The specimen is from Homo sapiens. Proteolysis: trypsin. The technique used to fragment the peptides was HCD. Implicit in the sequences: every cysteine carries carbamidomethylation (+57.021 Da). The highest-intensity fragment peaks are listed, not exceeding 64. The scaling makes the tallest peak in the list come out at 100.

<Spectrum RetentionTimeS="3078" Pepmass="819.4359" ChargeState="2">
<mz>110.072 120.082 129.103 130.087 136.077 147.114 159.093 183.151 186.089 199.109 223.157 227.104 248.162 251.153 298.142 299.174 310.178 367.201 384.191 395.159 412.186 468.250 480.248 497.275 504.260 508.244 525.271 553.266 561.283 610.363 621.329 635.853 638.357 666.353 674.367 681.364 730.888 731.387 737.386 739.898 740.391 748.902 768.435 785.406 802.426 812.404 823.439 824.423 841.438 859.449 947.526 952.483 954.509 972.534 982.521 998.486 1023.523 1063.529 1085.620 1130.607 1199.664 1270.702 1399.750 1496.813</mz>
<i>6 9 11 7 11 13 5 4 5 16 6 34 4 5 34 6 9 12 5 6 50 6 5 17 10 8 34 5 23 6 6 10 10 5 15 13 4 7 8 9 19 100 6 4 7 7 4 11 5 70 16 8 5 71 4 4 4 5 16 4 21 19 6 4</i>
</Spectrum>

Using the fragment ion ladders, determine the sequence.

Precursor m/z = 819.4359, charge = 2+, neutral mass = 1636.857 Da.

y series from the C-terminal end, starting value H2O + H+ (19.018):
y1 147.114: +128.096 = K
y2 310.178: +163.064 = Y
y3 367.201: +57.023 = G
y4 504.260: +137.059 = H
y5 561.283: +57.023 = G
y6 674.367: +113.084 = L/I
y7 802.426: +128.059 = Q
y8 859.449: +57.023 = G
y9 972.534: +113.085 = L/I
y10 1085.620: +113.086 = L/I
y11 1199.664: +114.044 = N
y12 1270.702: +71.038 = A
y13 1399.750: +129.048 = E
Last y ion to MH+: 238.11 = a gap consistent with H + T

Beginning at a proton (1.007), read the b ions from the N-terminus:
b(n) 553.266: +552.259 = an unassigned stretch
b(n) 666.353: +113.087 = L/I

From these steps alone: [238.11 Da]EANLLGQLGHGYK. Any L could be I.

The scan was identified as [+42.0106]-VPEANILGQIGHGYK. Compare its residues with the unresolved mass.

[+42.0106]-VP accounts for the 238.11 gap (calc. 238.132).
Peptide mass: 1636.857 Da (calculated).

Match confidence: very strong, 99%
Interpreted peaks:
y14++: 748.902
y9+: 972.534
y8+: 859.449
int. PEAN: 412.186
a5+: 525.271
int. PEA: 298.142
int. PE: 227.104
y5+: 561.283
y11+: 1199.664
y12+: 1270.702
y14-NH3++: 740.391
y10+: 1085.620
int. PE-CO: 199.109
y6+: 674.367
y1+: 147.114
y3+: 367.201
immonium Y: 136.077
y1-H2O+: 129.103
a6+: 638.357
y12++: 635.853
y4+: 504.260
y14-H2O++: 739.898
y2+: 310.178
b14-H2O++: 737.386
y1-NH3+: 130.087
y7+: 802.426
int. ANI: 299.174
immonium H: 110.072
y13+: 1399.750
b6+: 666.353
int. AN: 186.089
b5+: 553.266
y7-NH3+: 785.406